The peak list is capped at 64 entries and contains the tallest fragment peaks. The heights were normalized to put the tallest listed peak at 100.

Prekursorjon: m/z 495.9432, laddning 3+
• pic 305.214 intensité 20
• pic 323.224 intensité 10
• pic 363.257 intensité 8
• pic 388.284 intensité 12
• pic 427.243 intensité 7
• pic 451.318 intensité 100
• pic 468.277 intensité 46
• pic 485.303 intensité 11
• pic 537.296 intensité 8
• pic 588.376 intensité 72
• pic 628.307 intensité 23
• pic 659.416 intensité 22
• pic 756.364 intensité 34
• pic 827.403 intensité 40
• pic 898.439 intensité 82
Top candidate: (tmtpro)-YC(cam)QAAHK(tmtpro)
Match probability: 0.99
Also possible: none
Chemical formula: C53[13C]14H106N14[15N]4O17S
Mass error: +1.5 ppm
Matched intensity: 89%
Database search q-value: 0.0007
From protein: TBC1 domain family member 24 (TBC1D24, Q9ULP9)
Position in protein: 190-196
Protein's organism: Homo sapiens
Observed mass: 1484.808 Da
Order taken from the database: none
Peak identities: 451.318 [y1 +K(tmtpro)] | 588.376 [y2 +H] | 659.416 [y3 +A] | 468.277 [b1 +(tmtpro)-Y] | 628.307 [b2 +C(cam)] | 756.364 [b3 +Q] | 827.403 [b4 +A] | 898.439 [b5 +A] | 305.214 [whole tag]

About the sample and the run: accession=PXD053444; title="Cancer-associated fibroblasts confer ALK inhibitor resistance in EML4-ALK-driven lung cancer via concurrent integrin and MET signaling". Species sampled: Homo sapiens. The peptides result from digestion with trypsin. Analysis was carried out on Q Exactive.